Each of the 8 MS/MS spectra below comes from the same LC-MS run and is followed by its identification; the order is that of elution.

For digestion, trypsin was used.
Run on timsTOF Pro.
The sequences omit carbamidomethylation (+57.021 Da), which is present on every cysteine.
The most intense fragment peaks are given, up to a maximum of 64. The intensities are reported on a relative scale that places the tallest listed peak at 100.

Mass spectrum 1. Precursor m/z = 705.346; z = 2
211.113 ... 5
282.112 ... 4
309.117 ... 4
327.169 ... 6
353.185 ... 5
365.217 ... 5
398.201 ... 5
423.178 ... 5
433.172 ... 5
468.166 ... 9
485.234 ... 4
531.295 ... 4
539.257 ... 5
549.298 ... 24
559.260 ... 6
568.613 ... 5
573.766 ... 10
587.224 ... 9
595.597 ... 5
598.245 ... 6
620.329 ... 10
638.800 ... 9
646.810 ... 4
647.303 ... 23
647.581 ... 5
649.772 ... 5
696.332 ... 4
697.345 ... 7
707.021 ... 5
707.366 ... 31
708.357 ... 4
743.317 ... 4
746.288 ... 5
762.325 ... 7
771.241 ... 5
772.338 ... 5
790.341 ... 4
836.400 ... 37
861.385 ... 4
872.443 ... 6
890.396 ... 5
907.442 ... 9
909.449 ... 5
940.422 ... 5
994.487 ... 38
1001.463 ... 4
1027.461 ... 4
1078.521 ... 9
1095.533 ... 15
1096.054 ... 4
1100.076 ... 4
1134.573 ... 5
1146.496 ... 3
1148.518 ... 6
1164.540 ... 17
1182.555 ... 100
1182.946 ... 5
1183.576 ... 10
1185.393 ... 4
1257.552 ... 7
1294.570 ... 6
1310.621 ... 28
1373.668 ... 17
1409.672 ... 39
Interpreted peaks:
y3	365.22
y5	549.30
y6	620.33
y7	707.37
y8	836.40
y9	907.44
y10	994.49
y11	1095.53
y12	1182.56
y13	1310.62
b8	790.34
b9	861.39
y5-H2O	531.30
y11-NH3	1078.52
y11-H2O²⁺	539.26
y12-H2O	1164.54
y13-H2O²⁺	646.81
y13-NH3²⁺	647.30
b4-H2O	398.20
b5-H2O	485.23
b8-H2O	772.34
b10-H2O	940.42
b11-H2O	1027.46
precursor-H2O²⁺	696.33
precursor	1409.67
ID: VQSTSAESAPSAFK (firm)
Chemical formula: C60H96N16O23 | Theoretical neutral mass: 1408.6834 Da | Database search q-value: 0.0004

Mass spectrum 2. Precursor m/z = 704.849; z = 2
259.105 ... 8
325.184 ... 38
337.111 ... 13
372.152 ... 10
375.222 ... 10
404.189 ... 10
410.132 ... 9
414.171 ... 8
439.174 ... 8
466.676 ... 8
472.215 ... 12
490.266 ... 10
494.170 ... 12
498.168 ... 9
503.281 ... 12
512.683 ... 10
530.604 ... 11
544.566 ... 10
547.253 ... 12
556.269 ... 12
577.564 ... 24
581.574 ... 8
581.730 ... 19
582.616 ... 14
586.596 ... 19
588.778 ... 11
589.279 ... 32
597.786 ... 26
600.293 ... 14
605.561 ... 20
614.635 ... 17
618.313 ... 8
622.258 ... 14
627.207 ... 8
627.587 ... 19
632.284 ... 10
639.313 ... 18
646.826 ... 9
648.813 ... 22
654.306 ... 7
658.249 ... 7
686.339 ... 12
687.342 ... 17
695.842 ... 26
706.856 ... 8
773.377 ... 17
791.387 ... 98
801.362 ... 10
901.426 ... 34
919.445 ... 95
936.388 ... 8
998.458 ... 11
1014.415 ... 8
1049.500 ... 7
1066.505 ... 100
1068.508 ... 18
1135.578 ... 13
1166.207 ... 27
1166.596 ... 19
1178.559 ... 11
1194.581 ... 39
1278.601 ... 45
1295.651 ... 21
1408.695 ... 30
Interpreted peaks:
y3	375.22
y5	503.28
y8	791.39
y9	919.45
y10	1066.51
y11	1194.58
y11²⁺	597.79
b4	490.27
b5	618.31
y7-H2O	686.34
y8-H2O	773.38
y9-H2O	901.43
y10-NH3	1049.50
y11-H2O²⁺	588.78
y11-NH3²⁺	589.28
y12-NH3	1278.60
y12-H2O²⁺	639.31
b3-H2O	325.18
b6-H2O	687.34
precursor-H2O²⁺	695.84
precursor	1408.70
internal NSG	259.11
internal QFQ	404.19
ID: ITQFQSNSGADLK (firm)
Chemical formula: C60H97N17O22 | Theoretical neutral mass: 1407.6994 Da | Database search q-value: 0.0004

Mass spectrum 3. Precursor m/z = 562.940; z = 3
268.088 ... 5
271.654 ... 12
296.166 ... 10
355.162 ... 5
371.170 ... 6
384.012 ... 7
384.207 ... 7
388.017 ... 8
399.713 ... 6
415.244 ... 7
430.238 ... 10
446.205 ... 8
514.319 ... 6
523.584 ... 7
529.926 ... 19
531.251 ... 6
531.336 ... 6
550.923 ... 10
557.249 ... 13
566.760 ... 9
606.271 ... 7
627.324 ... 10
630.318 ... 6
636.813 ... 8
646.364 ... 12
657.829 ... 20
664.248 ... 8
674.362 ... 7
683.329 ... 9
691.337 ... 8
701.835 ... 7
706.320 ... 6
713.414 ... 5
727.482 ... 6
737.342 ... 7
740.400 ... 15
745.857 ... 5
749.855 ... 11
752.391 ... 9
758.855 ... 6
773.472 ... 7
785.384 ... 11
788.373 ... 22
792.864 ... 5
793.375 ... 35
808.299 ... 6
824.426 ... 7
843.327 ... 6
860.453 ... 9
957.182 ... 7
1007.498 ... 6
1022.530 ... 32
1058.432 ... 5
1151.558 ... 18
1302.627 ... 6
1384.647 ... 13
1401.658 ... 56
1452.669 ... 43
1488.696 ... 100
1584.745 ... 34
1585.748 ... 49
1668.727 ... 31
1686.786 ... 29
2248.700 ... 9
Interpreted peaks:
y4	531.34
y5	646.36
y7²⁺	430.24
y8	1022.53
y9	1151.56
y10²⁺	657.83
y11	1401.66
y12	1488.70
y13	1585.75
y13²⁺	793.38
y3-NH3	415.24
y4-NH3	514.32
y11-NH3	1384.65
b4-H2O	355.16
precursor	1686.79
ID: TPSSYEYNVDVTRR (firm)
Chemical formula: C72H111N21O26 | Theoretical neutral mass: 1685.8009 Da | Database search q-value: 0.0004

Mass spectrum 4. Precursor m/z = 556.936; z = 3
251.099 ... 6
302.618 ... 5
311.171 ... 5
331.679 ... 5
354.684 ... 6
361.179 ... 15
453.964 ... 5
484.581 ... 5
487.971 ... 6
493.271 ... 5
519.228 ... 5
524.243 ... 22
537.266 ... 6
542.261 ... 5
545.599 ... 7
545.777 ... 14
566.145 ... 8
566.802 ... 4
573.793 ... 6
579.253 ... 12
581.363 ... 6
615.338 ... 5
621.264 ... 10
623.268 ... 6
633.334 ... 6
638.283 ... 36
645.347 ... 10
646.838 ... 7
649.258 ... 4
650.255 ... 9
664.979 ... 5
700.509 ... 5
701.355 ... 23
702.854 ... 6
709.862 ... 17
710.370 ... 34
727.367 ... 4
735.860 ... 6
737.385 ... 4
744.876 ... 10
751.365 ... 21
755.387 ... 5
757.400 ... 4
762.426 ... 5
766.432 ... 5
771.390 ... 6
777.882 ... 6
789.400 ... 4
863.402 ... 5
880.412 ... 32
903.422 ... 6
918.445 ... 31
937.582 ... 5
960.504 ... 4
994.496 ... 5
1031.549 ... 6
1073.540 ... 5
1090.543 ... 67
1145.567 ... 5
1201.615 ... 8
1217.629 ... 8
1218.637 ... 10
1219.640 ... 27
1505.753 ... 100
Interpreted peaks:
y3	361.18
y4	524.24
y5	638.28
y6	751.37
y7	880.41
y9	1090.54
y9²⁺	545.78
y10	1218.64
y11²⁺	645.35
y12²⁺	709.86
y13	1505.75
b2	251.10
b7	789.40
b8	918.45
b9	1031.55
b10	1145.57
y5-NH3	621.26
y9-NH3	1073.54
y9-NH3²⁺	537.27
y10-NH3	1201.62
y12-NH3²⁺	701.36
y13-NH3²⁺	744.88
b7-H2O	771.39
ID: YSEAKPIELNYGER (good)
Chemical formula: C74H113N19O25 | Theoretical neutral mass: 1667.8155 Da | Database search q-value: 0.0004

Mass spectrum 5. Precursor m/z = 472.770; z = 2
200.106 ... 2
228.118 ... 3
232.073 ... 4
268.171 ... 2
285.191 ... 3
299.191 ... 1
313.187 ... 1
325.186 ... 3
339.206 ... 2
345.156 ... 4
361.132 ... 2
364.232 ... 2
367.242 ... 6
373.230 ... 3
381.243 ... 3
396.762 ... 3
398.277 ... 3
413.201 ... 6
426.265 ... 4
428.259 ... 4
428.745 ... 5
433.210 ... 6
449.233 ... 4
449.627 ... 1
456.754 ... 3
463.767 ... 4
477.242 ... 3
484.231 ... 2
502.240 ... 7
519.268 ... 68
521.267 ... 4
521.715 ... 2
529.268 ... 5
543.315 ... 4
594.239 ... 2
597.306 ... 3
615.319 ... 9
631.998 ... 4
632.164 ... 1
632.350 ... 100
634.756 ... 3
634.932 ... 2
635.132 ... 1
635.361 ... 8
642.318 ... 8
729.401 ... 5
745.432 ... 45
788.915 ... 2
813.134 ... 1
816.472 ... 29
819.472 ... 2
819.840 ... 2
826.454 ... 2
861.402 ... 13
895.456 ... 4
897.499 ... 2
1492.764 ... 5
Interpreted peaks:
y4	519.27
y5	632.35
y6	745.43
y6²⁺	373.23
y7	816.47
b3	200.11
b4	313.19
b5	426.27
y4-NH3	502.24
y5-NH3	615.32
a4	285.19
a5	398.28
precursor-H2O²⁺	463.77
internal AC	232.07
internal IAC	345.16
ID: GAALIACLR (firm)
Chemical formula: C40H73N13O11S | Theoretical neutral mass: 943.5273 Da | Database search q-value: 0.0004

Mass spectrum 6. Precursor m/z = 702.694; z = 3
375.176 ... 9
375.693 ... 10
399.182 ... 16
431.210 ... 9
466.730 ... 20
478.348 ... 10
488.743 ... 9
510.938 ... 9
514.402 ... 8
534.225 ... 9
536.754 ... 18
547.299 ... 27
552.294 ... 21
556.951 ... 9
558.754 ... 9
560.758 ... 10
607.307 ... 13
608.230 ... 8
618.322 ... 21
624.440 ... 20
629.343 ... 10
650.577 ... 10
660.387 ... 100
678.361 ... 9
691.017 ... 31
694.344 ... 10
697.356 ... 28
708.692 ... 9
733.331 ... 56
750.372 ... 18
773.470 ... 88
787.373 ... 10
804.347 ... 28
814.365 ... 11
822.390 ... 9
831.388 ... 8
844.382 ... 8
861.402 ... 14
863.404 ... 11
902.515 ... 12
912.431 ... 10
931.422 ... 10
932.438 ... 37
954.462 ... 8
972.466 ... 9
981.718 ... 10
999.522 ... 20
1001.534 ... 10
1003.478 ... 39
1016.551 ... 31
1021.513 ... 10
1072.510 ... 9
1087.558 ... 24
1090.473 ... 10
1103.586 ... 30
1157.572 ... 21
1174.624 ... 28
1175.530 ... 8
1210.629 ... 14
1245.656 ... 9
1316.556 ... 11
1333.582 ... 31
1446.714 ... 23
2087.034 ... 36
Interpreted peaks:
y5	547.30
y6	660.39
y7	773.47
y8	902.52
y9	1016.55
y10	1103.59
y10²⁺	552.29
y11	1174.62
y12	1245.66
b6	618.32
b8	861.40
b8²⁺	431.21
b9	932.44
b9²⁺	466.73
b10	1003.48
b13	1333.58
y9-NH3	999.52
y13-H2O²⁺	678.36
b8-NH3	844.38
b11-H2O	1072.51
b11-H2O²⁺	536.75
b13-NH3	1316.56
ID: KAPSYADQAASNELLETGIK (good)
Chemical formula: C91H148N24O33 | Theoretical neutral mass: 2105.0641 Da | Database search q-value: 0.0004

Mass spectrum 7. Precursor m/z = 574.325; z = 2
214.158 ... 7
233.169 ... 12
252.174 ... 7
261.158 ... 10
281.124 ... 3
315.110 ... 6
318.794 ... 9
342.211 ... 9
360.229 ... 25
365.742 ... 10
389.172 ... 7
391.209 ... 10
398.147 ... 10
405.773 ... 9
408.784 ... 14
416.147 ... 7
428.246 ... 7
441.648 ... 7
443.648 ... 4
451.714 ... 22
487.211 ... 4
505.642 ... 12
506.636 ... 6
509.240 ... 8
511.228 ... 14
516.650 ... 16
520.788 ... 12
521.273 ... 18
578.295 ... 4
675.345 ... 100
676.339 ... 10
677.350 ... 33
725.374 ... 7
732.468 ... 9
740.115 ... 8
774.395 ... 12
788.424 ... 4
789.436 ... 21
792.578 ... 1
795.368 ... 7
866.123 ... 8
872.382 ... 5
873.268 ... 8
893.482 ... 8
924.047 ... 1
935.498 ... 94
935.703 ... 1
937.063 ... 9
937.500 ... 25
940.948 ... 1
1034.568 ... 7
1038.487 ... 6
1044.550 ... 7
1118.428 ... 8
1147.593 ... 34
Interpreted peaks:
y4	521.27
y5	578.30
y6	675.35
y7	788.42
y8	935.50
y9	1034.57
b3	360.23
b3-H2O	342.21
internal PGC	315.11
ID: LVFLPGCTLK (firm)
Chemical formula: C54H90N12O13S | Theoretical neutral mass: 1146.6471 Da | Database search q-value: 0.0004

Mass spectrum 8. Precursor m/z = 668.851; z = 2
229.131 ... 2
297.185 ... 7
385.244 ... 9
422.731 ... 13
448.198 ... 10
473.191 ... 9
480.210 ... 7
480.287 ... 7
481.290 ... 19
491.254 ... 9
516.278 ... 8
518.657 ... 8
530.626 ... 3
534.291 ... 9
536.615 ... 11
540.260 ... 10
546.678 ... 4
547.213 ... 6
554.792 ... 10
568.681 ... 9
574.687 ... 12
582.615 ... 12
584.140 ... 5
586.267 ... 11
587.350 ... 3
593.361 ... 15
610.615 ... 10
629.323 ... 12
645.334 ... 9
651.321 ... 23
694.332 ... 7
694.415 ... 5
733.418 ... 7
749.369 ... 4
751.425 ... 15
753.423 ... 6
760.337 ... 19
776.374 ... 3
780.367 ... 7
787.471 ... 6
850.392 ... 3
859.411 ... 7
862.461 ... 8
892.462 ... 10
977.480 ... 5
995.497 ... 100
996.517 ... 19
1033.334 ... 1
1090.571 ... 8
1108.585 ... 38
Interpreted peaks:
y4	480.29
y5	593.36
y6	694.42
y7	751.43
y9	995.50
y10	1108.59
y10²⁺	554.79
b5	586.27
y7-H2O	733.42
y8-H2O	862.46
y9-H2O	977.48
y10-H2O	1090.57
ID: DLLDEGTLYVAK (firm)
Chemical formula: C60H97N13O21 | Theoretical neutral mass: 1335.6922 Da | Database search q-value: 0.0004